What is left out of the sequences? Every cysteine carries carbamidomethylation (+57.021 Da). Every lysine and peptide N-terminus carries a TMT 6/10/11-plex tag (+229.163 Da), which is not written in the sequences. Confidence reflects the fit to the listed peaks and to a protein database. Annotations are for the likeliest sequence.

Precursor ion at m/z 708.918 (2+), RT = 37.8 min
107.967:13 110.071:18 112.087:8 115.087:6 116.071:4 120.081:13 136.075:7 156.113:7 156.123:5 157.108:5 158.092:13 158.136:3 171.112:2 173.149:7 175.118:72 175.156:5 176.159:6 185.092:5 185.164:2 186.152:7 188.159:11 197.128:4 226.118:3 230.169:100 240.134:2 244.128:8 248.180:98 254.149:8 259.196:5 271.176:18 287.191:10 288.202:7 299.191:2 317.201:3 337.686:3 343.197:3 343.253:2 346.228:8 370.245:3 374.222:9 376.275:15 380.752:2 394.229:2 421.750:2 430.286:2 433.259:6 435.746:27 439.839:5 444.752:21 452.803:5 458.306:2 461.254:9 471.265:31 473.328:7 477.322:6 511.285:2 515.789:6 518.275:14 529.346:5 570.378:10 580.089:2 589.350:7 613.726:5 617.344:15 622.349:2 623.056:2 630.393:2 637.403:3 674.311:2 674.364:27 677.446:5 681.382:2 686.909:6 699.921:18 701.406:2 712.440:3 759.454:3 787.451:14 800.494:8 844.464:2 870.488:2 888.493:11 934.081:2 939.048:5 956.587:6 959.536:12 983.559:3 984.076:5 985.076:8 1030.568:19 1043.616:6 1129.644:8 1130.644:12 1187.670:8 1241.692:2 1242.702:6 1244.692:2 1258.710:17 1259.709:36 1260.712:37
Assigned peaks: 175.118 (y1+ +R), 288.202 (y2+ +L), 458.306 (y4+ +AV), 529.346 (y5+ +A), 630.393 (y6+ +T), 800.494 (y8+ +GL), 956.587 (y10+ +GV), 1043.616 (y11+ +S), 1130.644 (y12+ +S), 287.191 (b1+ +G), 374.222 (b2+ +S), 461.254 (b3+ +S), 518.275 (b4+ +G), 617.344 (b5+ +V), 674.364 (b6+ +G), 787.451 (b7+ +L), 888.493 (b8+ +T), 959.536 (b9+ +A), 1030.568 (b10+ +A), 1129.644 (b11+ +V), 157.108 (y1-H2O+), 158.092 (y1-NH3+), 271.176 (y2-NH3+), 370.245 (y3-NH3+), 870.488 (b8-H2O+), 259.196 (a1+), 346.228 (a2+), 433.259 (a3+), 589.350 (a5+), 759.454 (a7+), 699.921 (parent-H2O++), 226.118 (internal SGV-H2O), 244.128 (internal SGV), 343.197 (internal GLTA), 112.087 (imm. R-NH3), 230.169 (cleaved tag)
Candidate: GSSGVGLTAAVLR - 99%
Modified residues: only the fixed ones; Elemental formula: C58[13C]4H110N17[15N]O19; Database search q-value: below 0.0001; Protein match: DNA replication licensing factor MCM7 (Mcm7, Q61881); Location: 408-420; Species: Mus musculus; Precursor neutral mass: 1415.821 Da

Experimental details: Organism of origin: Mus musculus. The sample: material: CD4+ T cell blasts; extract: streptavidin affinity purification; mixed: p110δ-AviTag vs control pull-down, unstimulated vs TCR-stimulated. Enzymatic digestion was performed using trypsin. Note that the data were acquired on Q Exactive Plus with HCD fragmentation.